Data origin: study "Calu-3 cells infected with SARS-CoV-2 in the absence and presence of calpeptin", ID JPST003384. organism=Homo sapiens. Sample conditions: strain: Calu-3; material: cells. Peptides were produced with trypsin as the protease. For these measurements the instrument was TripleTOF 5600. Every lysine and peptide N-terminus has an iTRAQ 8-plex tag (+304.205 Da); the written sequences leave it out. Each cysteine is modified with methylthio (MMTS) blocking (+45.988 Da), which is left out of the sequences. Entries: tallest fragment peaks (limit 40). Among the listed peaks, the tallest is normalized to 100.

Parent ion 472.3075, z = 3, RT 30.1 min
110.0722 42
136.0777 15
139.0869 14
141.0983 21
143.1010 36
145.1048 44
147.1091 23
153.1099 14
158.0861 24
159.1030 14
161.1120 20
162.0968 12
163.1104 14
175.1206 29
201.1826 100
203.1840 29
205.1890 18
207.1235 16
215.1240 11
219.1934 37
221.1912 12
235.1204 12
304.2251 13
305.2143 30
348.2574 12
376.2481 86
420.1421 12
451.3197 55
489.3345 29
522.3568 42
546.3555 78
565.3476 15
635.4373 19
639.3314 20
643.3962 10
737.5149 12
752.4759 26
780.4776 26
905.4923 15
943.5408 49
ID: AIGPHLAK
Match probability: 0.90
Not ruled out: -
Elemental formula: C51[13C]14H111N17[15N]2O15; Calculated mass: 1413.8917 Da; Error: +6.3 ppm; Intensity explained: 41%; Bonds covered: 7 of 7; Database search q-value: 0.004; From protein: Periplakin (PPL, O60437); Protein's organism: Homo sapiens; Measured neutral mass: 1413.901 Da; Stretches of unproven order: none
Fragment annotation: 110.0722: H immonium | 305.2143: whole tag | 348.2574: a1 | 376.2481: b1 | 451.3197: y1 | 489.3345: b2 | 522.3568: y2 | 546.3555: b3 | 635.4373: y3 | 643.3962: b4 | 752.4759: a5 | 780.4776: b5